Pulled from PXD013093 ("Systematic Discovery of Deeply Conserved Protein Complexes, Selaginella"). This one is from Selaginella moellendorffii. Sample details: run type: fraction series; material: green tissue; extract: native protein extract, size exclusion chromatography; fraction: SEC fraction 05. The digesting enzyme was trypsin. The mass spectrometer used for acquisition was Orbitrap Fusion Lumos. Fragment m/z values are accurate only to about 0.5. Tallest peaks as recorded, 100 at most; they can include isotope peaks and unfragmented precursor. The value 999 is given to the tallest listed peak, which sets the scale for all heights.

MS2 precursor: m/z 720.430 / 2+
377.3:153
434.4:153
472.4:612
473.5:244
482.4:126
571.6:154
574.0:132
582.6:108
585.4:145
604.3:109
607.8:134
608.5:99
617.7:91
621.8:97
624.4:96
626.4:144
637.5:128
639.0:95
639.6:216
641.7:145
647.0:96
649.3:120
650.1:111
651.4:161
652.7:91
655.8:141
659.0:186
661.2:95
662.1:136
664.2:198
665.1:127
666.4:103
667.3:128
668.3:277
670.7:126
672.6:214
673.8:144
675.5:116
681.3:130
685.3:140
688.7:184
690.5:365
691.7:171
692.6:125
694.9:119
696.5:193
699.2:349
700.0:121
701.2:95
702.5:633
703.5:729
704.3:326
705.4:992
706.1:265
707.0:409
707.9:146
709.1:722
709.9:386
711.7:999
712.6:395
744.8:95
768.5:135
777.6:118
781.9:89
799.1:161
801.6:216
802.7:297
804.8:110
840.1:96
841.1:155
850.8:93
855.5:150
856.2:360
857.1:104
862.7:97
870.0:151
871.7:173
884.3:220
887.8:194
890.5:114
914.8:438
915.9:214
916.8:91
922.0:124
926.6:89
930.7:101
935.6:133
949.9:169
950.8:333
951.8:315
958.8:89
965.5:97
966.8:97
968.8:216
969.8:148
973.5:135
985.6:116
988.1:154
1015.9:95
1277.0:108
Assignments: y4 at 472.4, y4 M+1 at 473.5, y5 at 571.6, b5 at 639.6, y11 2+ at 664.2, y6 at 672.6, precursor-H2O 2+ at 711.7, y7 at 801.6, y8 at 914.8, y8 M+1 at 915.9, b8 at 968.8, b8 M+1 at 969.8
Proposed peptide: LLWLLETVPEVK (confidence 0.99)
Modified residues: none; Formula: C70H114N14O18; Theoretical neutral mass: 1438.8436 Da; Share of listed intensity explained: 19%; Precursor neutral mass: 1438.845 Da; Order taken from the database: L2-L4, P9-K12